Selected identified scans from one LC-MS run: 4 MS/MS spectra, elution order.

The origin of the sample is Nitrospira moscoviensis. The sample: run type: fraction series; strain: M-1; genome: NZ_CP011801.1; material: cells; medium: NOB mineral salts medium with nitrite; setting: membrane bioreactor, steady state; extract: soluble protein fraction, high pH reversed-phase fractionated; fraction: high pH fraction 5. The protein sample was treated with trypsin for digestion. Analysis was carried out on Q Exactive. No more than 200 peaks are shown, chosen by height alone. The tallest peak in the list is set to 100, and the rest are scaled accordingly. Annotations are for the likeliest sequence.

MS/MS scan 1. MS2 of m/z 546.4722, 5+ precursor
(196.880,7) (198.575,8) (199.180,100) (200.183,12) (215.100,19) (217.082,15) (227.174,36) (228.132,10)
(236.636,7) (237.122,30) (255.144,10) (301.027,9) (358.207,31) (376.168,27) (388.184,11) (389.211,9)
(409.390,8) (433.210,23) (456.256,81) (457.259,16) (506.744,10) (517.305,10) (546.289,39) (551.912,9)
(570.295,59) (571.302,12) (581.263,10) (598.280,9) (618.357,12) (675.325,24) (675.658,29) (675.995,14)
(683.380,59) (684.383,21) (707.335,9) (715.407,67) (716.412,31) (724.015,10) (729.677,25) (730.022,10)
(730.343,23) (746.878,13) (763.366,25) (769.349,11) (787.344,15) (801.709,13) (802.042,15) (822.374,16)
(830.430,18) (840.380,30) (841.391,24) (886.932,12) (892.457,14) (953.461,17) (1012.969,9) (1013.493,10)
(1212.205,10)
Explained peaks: 199.18 a2, 200.18 a2 iso1, 227.17 b2, 358.21 y6^2+, 389.21 y3, 517.31 y4, 618.36 y5, 675.33 y21^3+, 675.66 y21^3+ iso1, 676.00 y21^3+ iso2, 715.41 y6, 716.41 y6 iso1, 729.68 y22^3+, 763.37 y23^3+, 801.71 y24^3+, 802.04 y24^3+ iso1, 830.43 y7, 886.93 y18^2+, 1013.49 b10
Shortlist:
1) IIVDTYGGHGSHGGGAFSGKDPTKVDR (0.90)
Error: -4.3 ppm
Probable second peptide in the scan: EGKGDGPAGAILNPSPR [z=3] - 456.26 y4, 570.30 y5, 683.38 y6, 840.38 b10, 953.46 b11

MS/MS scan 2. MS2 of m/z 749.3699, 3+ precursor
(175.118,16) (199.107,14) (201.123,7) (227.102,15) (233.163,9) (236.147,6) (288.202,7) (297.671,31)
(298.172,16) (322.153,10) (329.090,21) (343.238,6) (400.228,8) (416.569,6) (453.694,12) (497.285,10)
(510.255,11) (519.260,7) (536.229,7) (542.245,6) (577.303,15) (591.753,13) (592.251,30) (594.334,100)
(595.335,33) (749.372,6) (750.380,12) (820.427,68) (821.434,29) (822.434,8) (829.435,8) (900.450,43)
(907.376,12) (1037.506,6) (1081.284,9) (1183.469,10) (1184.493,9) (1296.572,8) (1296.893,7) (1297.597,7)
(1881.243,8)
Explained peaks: 175.12 y1, 199.11 internal PE-CO, 227.10 internal PE, 297.67 y5^2+, 298.17 y5^2+ iso1, 329.09 b3-NH3, 400.23 y3, 453.69 b8-H2O^2+, 497.29 y4, 577.30 y5-NH3, 591.75 b10-H2O^2+, 594.33 y5, 595.34 y5 iso1, 749.37 p^3+, 820.43 y7, 821.43 y7 iso1, 822.43 y7 iso2, 907.38 b8-NH3, 1183.47 b10-NH3, 1296.57 b11-NH3
Shortlist:
1) QGC[Carbamidomethyl]LEAHQFELLPEPPPQR (0.90)
Error: -3.2 ppm

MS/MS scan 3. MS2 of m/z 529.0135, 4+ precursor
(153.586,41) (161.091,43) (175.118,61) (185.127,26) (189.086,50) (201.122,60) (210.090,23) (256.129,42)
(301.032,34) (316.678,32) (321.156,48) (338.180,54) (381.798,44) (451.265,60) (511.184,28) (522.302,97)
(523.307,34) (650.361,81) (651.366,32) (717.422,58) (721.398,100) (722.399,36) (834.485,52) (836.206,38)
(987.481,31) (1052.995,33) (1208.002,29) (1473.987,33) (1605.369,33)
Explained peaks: 161.09 a2, 175.12 y1, 185.13 internal LA, 189.09 b2, 201.12 internal TV, 321.16 y2-NH3, 338.18 y2, 451.27 y3, 522.30 y4, 523.31 y4 iso1, 650.36 y5, 651.37 y5 iso1, 721.40 y6, 722.40 y6 iso1, 834.49 y7
Shortlist:
1) TSDTAGDGTTTATVLAQAIYR (0.90)
Error: -4.1 ppm

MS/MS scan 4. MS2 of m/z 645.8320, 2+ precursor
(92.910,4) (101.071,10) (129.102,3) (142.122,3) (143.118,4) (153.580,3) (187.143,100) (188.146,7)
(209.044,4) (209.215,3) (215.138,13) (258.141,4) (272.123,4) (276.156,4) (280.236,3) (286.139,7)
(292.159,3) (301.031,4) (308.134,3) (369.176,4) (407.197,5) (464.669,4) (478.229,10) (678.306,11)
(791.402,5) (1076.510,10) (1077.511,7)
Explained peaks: 129.10 y1-H2O, 187.14 a2, 188.15 a2 iso1, 215.14 b2, 258.14 y2-H2O, 272.12 internal AEA, 276.16 y2, 286.14 internal IGD, 369.18 b4-H2O, 407.20 y3, 478.23 y4, 678.31 y6, 791.40 y7, 1076.51 y10, 1077.51 y10 iso1
Shortlist:
1) TIGDLIAEAMEK (0.99)
Error: -3.3 ppm